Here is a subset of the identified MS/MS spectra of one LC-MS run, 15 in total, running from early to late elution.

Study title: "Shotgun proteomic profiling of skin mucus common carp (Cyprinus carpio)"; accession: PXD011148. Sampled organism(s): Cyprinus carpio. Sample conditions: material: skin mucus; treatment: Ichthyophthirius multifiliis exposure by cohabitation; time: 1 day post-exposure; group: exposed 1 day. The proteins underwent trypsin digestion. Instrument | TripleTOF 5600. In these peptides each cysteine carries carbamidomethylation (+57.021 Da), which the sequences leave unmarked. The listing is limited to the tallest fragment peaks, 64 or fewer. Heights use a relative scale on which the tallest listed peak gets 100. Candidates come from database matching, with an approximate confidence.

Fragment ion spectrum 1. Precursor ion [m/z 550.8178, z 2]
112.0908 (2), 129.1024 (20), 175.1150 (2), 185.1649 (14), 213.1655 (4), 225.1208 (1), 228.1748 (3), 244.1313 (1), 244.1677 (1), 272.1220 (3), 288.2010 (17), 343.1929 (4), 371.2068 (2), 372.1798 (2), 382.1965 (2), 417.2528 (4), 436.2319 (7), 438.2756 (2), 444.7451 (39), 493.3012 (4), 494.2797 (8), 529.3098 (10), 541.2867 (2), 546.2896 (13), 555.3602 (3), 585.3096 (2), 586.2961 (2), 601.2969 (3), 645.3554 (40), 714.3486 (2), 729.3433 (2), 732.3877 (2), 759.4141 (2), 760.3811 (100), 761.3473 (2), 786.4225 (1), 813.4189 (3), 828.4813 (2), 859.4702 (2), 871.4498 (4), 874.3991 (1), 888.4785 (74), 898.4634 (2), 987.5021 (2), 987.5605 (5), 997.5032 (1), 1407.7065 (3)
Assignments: y2 288.2010; y3 417.2528; y4 546.2896; y5 645.3554; y6 760.3811; y7 888.4785; y7^2 444.7451; y8 987.5605; y8^2 494.2797; b5 555.3602; y6-NH3^2 372.1798; y7-NH3 871.4498; y7-NH3^2 436.2319; b4-H2O 438.2756; a2 185.1649; internal-KD 244.1313
Leading candidate: LVKDVEELR
Match confidence: 99%
Next best: none
Elemental formula: C48H85N13O16
Theoretical neutral mass: 1099.6237 Da
Cleavages seen: 7 of 8
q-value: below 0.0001

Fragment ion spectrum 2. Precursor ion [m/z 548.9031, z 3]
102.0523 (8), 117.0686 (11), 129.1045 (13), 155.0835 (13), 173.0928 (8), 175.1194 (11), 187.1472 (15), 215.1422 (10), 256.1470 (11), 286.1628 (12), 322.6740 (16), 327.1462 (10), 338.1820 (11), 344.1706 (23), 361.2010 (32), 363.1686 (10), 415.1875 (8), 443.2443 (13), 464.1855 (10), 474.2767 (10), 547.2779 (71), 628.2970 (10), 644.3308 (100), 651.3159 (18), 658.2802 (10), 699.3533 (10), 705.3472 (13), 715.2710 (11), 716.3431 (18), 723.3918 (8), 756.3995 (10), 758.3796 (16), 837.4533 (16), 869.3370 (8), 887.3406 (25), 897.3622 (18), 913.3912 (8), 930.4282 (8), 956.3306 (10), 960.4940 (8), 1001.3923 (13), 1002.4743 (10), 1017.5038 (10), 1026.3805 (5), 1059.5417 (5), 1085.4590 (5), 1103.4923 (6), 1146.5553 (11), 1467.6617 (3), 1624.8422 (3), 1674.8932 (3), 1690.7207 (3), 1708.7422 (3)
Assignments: y1 175.1194; y2 361.2010; y3 547.2779; y4 644.3308; y4^2 322.6740; y5 758.3796; y7 930.4282; b7 715.2710; b9 887.3406; b10 1001.3923; y2-NH3 344.1706; y7-NH3 913.3912; y9-NH3 1085.4590; b9-H2O 869.3370; a2 117.0686; internal-TA-H2O 155.0835; internal-TA 173.0928
Leading candidate: GSCTHTAGDNPWWR
Match confidence: 90%
Next best: none
Elemental formula: C70H97N23O22S
Theoretical neutral mass: 1643.6899 Da
Cleavages seen: 6 of 13
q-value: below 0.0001

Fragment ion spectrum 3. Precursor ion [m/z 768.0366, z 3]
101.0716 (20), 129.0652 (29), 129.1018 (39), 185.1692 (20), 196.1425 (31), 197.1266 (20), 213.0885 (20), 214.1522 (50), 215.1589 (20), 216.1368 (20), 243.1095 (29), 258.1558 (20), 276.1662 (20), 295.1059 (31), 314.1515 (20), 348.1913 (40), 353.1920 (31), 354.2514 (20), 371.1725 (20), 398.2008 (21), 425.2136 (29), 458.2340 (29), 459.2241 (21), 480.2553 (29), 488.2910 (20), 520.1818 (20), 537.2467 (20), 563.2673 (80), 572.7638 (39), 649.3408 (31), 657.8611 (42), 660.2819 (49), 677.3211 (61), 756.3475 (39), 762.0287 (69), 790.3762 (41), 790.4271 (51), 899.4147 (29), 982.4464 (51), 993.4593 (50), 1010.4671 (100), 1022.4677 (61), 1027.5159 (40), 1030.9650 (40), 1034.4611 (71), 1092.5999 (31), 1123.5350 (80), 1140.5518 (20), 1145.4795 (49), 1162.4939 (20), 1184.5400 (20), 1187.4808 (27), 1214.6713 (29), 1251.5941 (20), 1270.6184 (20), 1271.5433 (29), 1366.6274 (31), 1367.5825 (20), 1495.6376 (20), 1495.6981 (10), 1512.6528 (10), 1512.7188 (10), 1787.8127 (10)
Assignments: y3 348.1913; y5 563.2673; y6 677.3211; y9 1034.4611; y17^2 1030.9650; b9 1140.5518; b12 1512.7188; y1-H2O 129.1018; y2-H2O 216.1368; y4-H2O 458.2340; y4-NH3 459.2241; y6-NH3 660.2819; y10-NH3 1145.4795; y10-H2O^2 572.7638; y15-NH3 1787.8127; y17-NH3^2 1022.4677; b4-H2O 480.2553; b8-NH3 1010.4671; b9-NH3 1123.5350; b10-NH3 1251.5941; b11-NH3 1366.6274; b12-NH3 1495.6376; a1 101.0716; a2 214.1522; parent-H2O^3 762.0287
Leading candidate: QIQQERDELQDEINSQNSK
Match confidence: 90%
Next best: none
Elemental formula: C92H152N30O39
Theoretical neutral mass: 2301.0833 Da
Cleavages seen: 7 of 18
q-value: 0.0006

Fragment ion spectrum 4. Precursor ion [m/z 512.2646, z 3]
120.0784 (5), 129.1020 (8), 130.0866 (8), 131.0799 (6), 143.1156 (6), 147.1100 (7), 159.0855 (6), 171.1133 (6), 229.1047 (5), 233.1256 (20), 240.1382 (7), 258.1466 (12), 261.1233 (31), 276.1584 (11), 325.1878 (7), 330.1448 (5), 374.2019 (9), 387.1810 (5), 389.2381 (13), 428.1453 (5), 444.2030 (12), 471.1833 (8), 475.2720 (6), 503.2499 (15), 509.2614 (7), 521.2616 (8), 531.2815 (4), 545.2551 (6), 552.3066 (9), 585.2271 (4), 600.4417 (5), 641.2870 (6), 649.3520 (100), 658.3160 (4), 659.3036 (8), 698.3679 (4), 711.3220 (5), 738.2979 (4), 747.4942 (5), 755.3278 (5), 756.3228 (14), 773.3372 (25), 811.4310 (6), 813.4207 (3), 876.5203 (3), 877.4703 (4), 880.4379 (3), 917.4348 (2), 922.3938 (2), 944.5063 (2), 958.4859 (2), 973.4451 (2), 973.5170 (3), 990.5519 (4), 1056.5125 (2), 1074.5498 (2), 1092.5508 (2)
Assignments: y1 147.1100; y2 276.1584; y3 389.2381; y4 552.3066; y5 649.3520; y5^2 325.1878; b2 171.1133; b3 258.1466; b5 444.2030; b6 545.2551; b7 659.3036; b8 773.3372; y1-H2O 129.1020; y1-NH3 130.0866; y8-NH3 973.5170; y9-NH3 1074.5498; b3-H2O 240.1382; b7-H2O 641.2870; b8-H2O 755.3278; b8-NH3 756.3228; a2 143.1156; internal-PY 261.1233; internal-PYLE 503.2499
Leading candidate: VASADTNNIPYLEK
Match confidence: 99%
Next best: none
Elemental formula: C67H107N17O24
Theoretical neutral mass: 1533.7675 Da
Cleavages seen: 11 of 13
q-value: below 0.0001

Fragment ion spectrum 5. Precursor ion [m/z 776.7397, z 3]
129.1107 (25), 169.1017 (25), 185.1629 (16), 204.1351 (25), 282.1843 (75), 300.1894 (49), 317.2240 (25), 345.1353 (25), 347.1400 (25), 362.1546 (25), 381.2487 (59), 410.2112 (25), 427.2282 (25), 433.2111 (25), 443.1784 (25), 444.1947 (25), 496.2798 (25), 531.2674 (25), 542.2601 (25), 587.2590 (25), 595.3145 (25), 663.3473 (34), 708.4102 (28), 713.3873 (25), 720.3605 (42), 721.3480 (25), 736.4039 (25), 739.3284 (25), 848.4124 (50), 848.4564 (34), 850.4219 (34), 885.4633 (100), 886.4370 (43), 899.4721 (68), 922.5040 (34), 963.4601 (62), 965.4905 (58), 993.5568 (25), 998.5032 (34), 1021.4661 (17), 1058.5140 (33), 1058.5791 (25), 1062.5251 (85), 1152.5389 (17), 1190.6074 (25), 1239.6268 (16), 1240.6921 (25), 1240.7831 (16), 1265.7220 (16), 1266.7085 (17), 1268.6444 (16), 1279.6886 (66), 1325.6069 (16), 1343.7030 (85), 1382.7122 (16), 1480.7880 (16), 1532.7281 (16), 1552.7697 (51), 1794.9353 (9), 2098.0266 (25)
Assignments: y2 204.1351; y3 317.2240; y6 663.3473; y7 720.3605; y10 963.4601; y11 1062.5251; y14 1343.7030; y15^2 736.4039; y18^2 885.4633; y19^2 965.4905; y21^2 1058.5140; b3 300.1894; b12 1266.7085; b14 1480.7880; y21-H2O 2098.0266; b3-H2O 282.1843; b4-H2O 381.2487; a2 185.1629; internal-SVC 347.1400; internal-PSNK 427.2282; internal-SVCP 444.1947; internal-PAIVD 496.2798
Leading candidate: VLSVCPSNKPAIVDAGGM[+15.9949]QALGK
Match confidence: 99%
Next best: none
Elemental formula: C99H170N28O32S2
Theoretical neutral mass: 2327.1977 Da
Cleavages seen: 13 of 22
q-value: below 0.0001

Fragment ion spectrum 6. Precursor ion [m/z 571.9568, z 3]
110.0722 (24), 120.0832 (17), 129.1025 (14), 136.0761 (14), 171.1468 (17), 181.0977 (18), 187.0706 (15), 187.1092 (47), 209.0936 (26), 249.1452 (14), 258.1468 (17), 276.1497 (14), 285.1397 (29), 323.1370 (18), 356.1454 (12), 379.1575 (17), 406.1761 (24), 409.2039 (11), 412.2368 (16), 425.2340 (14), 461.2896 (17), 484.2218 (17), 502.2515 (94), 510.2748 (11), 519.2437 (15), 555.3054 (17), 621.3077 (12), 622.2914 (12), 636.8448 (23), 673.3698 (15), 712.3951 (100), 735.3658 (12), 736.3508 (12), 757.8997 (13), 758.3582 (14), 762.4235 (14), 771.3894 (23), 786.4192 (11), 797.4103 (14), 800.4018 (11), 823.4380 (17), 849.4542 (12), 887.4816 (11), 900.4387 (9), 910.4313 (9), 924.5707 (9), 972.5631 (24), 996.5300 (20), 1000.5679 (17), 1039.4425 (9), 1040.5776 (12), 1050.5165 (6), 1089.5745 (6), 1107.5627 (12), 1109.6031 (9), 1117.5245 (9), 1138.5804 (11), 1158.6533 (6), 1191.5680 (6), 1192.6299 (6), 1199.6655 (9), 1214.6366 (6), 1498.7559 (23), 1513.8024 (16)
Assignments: y4 502.2515; y6 712.3951; y7 849.4542; y7^2 425.2340; y8 996.5300; y9 1109.6031; y9^2 555.3054; y10^2 636.8448; y1-H2O 129.1025; y2-H2O 258.1468; y12-H2O^2 735.3658; b2-H2O 209.0936; b3-H2O 323.1370; immonium H 110.0722; immonium F 120.0832; immonium Y 136.0761
Leading candidate: EPNTYIFHPLPEEK
Match confidence: 90%
Next best: none
Elemental formula: C80H116N18O24
Theoretical neutral mass: 1712.8410 Da
Cleavages seen: 6 of 13
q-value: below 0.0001

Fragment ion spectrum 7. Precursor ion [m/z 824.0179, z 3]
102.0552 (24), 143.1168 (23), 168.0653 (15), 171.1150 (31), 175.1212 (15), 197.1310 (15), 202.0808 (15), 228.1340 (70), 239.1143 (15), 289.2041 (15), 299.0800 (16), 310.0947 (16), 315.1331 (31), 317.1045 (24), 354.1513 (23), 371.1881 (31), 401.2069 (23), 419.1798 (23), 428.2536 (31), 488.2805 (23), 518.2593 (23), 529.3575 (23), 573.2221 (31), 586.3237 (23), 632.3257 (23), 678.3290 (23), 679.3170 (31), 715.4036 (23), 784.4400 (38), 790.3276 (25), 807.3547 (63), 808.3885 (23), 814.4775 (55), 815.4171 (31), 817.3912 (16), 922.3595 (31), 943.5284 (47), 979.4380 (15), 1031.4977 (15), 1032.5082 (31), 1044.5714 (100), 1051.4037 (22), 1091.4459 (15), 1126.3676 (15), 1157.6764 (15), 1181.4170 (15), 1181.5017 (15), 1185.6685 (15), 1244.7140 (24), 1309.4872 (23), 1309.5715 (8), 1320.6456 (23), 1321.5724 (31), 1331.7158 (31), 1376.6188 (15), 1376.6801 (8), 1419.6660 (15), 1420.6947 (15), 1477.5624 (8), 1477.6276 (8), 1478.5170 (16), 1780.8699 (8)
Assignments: y1 175.1212; y7 807.3547; y8 922.3595; y9 1051.4037; y11 1309.4872; b2 171.1150; b4 371.1881; b5 518.2593; y7-NH3 790.3276; y13-NH3 1477.5624; a2 143.1168; immonium E 102.0552
Leading candidate: AVEAFIDTEGQEEEDEEEGTSR
Match confidence: 90%
Next best: none
Elemental formula: C100H152N26O47
Theoretical neutral mass: 2469.0303 Da
Cleavages seen: 8 of 21
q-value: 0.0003

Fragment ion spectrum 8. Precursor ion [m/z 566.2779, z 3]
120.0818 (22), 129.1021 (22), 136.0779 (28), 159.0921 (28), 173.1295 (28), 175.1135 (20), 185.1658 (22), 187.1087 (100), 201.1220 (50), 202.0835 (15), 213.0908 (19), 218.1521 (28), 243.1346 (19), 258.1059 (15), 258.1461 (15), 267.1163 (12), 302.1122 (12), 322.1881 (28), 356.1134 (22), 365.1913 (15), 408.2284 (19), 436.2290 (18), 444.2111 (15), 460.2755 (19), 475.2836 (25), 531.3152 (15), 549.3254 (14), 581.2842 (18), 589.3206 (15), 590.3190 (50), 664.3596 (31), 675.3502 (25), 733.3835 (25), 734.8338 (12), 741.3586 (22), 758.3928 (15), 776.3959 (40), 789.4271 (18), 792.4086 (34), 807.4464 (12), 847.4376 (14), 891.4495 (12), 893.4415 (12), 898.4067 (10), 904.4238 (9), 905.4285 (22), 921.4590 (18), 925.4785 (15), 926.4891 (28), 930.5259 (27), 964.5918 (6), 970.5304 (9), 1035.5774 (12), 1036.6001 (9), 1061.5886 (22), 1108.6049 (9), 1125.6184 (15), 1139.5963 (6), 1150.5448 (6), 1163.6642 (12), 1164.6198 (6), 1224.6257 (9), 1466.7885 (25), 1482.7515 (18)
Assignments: y4 475.2836; y5 590.3190; y6 776.3959; y7 905.4285; b4 365.1913; b5 436.2290; b8 792.4086; b9 921.4590; y1-H2O 129.1021; y2-NH3 258.1461; y6-H2O 758.3928; y7-H2O^2 444.2111; b9-NH3 904.4238; a9 893.4415; internal-LHA 322.1881; immonium W 159.0921
Leading candidate: GGLHALDQEWDSLQK
Match confidence: 90%
Next best: none
Elemental formula: C74H113N21O25
Theoretical neutral mass: 1695.8216 Da
Cleavages seen: 6 of 14
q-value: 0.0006

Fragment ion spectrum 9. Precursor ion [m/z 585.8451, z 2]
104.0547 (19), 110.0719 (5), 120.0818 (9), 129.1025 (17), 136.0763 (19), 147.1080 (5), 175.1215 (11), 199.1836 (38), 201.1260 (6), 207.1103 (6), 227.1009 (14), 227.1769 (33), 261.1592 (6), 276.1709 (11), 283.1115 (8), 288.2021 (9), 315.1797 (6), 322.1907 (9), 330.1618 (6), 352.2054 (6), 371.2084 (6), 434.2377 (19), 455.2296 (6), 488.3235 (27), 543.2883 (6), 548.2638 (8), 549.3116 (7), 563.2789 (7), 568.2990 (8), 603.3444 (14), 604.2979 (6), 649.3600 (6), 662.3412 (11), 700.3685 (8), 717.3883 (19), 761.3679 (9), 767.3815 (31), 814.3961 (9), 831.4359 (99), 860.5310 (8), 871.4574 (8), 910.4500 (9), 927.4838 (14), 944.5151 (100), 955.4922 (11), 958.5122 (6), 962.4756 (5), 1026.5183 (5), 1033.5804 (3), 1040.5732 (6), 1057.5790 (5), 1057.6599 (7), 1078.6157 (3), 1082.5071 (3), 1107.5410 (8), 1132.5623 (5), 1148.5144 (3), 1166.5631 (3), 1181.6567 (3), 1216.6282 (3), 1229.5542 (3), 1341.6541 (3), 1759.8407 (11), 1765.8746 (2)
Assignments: y1 175.1215; y2 288.2021; y4 488.3235; y5 603.3444; y6 717.3883; y7 831.4359; y8 944.5151; y9 1057.5790; b2 227.1769; y6-NH3 700.3685; y7-NH3 814.3961; y8-NH3 927.4838; y9-NH3 1040.5732; a2 199.1836
Leading candidate: LLLNNDSLLR
Match confidence: 99%
Next best: none
Elemental formula: C51H91N15O16
Theoretical neutral mass: 1169.6768 Da
Cleavages seen: 8 of 9
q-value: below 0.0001

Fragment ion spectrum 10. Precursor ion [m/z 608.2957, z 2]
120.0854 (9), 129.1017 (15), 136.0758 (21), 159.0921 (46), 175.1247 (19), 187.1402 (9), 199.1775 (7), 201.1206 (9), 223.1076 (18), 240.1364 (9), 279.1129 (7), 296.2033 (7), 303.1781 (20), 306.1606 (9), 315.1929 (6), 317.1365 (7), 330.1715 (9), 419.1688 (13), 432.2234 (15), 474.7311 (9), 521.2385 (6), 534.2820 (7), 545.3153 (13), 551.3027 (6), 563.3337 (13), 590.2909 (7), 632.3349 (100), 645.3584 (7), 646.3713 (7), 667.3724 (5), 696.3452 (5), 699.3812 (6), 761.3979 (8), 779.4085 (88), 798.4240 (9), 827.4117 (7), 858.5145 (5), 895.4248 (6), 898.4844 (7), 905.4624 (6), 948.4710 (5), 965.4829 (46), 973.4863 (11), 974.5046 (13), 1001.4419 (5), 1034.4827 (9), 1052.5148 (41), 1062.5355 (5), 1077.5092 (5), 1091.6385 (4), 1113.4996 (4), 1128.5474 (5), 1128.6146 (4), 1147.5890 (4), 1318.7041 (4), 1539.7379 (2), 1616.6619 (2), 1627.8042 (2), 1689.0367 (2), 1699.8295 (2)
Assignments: y2 303.1781; y3 432.2234; y5 632.3349; y6 779.4085; y7 965.4829; y8 1052.5148; y6-H2O 761.3979; y7-NH3^2 474.7311; b3-H2O 419.1688; a2 223.1076; immonium Y 136.0758; immonium W 159.0921
Leading candidate: YSWFSLEQR
Match confidence: 99%
Next best: none
Elemental formula: C57H78N14O16
Theoretical neutral mass: 1214.5720 Da
Cleavages seen: 6 of 8
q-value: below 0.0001

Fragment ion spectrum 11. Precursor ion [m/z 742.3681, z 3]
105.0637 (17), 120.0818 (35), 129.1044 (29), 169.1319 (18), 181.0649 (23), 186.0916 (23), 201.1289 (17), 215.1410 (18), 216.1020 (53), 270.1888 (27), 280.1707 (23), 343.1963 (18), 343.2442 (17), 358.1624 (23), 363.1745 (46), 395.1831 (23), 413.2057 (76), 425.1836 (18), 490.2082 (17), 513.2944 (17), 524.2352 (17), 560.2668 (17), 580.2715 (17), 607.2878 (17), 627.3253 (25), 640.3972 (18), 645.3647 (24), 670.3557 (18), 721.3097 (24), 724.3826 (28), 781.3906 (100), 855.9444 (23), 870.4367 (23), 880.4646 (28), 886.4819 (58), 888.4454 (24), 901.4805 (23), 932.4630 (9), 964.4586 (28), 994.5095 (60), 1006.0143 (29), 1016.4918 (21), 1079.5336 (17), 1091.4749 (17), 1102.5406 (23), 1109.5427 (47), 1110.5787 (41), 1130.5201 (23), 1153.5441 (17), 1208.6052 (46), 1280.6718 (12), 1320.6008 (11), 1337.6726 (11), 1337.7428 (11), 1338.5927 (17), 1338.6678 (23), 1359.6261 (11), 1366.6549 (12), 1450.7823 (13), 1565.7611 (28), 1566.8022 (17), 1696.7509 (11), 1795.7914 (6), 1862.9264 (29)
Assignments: y5 627.3253; y6 724.3826; y7 781.3906; y8 880.4646; y10 994.5095; y11 1109.5427; y12 1208.6052; y15 1565.7611; y18 1862.9264; b2 216.1020; b8 888.4454; y13-NH3 1320.6008; b8-H2O 870.4367; b17-NH3 1696.7509; internal-DIE 358.1624; internal-PSLD 413.2057; immonium F 120.0818
Leading candidate: SQFPSLDIEVDGGVGPDSIHR
Match confidence: 99%
Next best: none
Elemental formula: C96H149N27O34
Theoretical neutral mass: 2224.0760 Da
Cleavages seen: 11 of 20
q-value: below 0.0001

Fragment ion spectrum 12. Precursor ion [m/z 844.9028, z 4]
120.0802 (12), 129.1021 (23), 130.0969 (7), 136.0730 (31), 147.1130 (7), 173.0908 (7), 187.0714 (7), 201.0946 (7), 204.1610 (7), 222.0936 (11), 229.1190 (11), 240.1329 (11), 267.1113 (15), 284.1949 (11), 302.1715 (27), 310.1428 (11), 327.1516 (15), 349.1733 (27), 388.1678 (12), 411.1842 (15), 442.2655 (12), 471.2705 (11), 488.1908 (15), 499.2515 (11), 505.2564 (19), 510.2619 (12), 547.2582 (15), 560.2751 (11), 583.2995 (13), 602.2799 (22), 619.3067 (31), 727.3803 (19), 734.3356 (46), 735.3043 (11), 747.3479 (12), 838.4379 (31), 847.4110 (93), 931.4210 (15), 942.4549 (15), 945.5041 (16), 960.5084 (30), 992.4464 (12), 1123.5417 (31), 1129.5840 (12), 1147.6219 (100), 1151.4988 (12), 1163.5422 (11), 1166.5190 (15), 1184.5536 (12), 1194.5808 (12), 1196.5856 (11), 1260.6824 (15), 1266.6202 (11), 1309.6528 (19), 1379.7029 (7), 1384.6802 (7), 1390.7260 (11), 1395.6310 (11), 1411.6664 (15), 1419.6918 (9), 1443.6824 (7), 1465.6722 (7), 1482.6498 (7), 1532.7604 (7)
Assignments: y1 147.1130; y3 349.1733; y5 505.2564; y6 619.3067; y7 734.3356; y8 847.4110; y9 960.5084; y10 1123.5417; b3 302.1715; b13 1419.6918; y1-H2O 129.1021; y6-NH3 602.2799; y12-NH3 1395.6310; y20-NH3^2 1163.5422; immonium F 120.0802; immonium Y 136.0730
Leading candidate: TSLVSQSSPFKQEM[+15.9949]LSPTECYILDNGVDSK
Match confidence: 90%
Next best: none
Elemental formula: C144H230N36O53S2
Theoretical neutral mass: 3375.5850 Da
Cleavages seen: 10 of 29
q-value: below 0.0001

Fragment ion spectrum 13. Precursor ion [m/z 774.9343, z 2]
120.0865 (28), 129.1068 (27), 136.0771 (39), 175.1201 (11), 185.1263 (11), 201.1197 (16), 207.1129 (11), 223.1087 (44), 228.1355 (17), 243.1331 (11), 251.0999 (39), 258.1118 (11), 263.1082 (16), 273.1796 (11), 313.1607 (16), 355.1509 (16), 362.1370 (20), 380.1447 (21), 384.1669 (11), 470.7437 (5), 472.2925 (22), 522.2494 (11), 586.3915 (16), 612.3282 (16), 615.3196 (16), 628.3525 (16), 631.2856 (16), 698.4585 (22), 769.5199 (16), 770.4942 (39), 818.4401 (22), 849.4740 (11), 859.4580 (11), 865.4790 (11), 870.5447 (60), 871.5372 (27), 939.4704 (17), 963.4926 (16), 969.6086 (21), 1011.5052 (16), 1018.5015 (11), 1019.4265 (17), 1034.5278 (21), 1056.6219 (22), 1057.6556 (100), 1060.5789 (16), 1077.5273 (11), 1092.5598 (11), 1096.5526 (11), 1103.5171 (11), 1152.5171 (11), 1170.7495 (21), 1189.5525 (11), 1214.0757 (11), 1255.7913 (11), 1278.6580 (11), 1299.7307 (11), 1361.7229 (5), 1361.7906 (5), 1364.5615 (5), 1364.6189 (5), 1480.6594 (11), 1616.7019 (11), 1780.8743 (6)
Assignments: y1 175.1201; y4 472.2925; y6 698.4585; y8 870.5447; y9 969.6086; y10 1056.6219; b2 251.0999; b3 380.1447; b3-H2O 362.1370; a2 223.1087; immonium Y 136.0771
Leading candidate: SYELSVTALIVTPR
Match confidence: 99%
Next best: none
Elemental formula: C70H117N17O22
Theoretical neutral mass: 1547.8559 Da
Cleavages seen: 8 of 13
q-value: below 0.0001

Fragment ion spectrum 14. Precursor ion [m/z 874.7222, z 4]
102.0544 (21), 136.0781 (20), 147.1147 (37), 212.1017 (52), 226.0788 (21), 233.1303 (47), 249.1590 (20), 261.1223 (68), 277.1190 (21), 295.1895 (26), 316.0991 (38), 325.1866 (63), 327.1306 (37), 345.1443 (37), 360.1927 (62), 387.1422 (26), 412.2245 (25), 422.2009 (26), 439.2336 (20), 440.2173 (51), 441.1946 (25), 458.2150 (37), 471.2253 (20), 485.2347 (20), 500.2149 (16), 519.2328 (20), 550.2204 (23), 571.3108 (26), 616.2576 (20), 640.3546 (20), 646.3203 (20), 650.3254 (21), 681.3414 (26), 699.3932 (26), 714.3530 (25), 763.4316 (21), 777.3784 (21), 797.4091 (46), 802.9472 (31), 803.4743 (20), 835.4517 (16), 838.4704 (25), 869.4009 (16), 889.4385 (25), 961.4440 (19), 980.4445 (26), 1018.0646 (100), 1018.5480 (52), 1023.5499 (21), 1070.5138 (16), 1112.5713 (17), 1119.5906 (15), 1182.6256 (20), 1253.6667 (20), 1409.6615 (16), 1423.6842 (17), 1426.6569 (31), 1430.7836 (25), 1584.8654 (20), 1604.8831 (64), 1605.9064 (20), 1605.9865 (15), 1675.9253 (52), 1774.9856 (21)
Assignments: y1 147.1147; y15 1604.8831; y15^2 802.9472; y16 1675.9253; y16^2 838.4704; y17 1774.9856; y19^2 1018.0646; b3 345.1443; b5 571.3108; b9 1023.5499; b3-H2O 327.1306; b4-H2O 440.2173; b4-NH3 441.1946; b10-H2O 1119.5906; internal-QPV 325.1866; internal-PYV 360.1927; internal-PVQN 439.2336; internal-PVQNPN 650.3254; immonium E 102.0544; immonium Y 136.0781
Leading candidate: QSEILQPVQNPNLPYVAPISGGLREGMALYLK
Match confidence: 90%
Next best: none
Elemental formula: C158H255N41O46S
Theoretical neutral mass: 3494.8596 Da
Cleavages seen: 8 of 31
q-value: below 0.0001

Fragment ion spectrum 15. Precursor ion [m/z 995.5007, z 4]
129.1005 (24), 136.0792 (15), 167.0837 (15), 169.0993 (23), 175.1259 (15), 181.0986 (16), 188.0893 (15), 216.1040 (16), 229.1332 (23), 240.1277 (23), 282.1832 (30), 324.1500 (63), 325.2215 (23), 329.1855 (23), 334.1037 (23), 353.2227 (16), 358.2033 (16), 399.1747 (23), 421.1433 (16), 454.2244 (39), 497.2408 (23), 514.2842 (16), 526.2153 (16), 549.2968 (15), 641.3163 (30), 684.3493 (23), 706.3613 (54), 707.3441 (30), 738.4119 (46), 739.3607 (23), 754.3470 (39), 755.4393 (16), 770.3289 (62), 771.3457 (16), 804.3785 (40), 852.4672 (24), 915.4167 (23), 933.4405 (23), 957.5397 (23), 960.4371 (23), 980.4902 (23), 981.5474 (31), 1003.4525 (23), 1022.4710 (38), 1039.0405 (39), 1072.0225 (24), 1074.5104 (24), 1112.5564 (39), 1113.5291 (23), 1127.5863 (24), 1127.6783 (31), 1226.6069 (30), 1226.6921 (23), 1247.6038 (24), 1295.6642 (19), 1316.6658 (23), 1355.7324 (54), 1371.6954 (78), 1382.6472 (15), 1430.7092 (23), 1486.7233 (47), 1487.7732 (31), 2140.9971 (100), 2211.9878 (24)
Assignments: y5 641.3163; y6 804.3785; y9 1074.5104; y12 1371.6954; y13 1486.7233; y18^2 1022.4710; y19 2140.9971; b7 738.4119; b10 1127.5863; b11 1226.6921; b12 1355.7324; y1-H2O 129.1005; y3-NH3 358.2033; y7-NH3 915.4167; b24-H2O^2 1295.6642; internal-AM[+15.9949]D 334.1037; internal-PNLE 454.2244
Leading candidate: KLIGDPNLEFVEMPALAPPEIAM[+15.9949]DPSLAAQYEHDLK
Match confidence: 90%
Next best: none
Elemental formula: C179H280N42O56S2
Theoretical neutral mass: 3977.9795 Da
Cleavages seen: 11 of 35
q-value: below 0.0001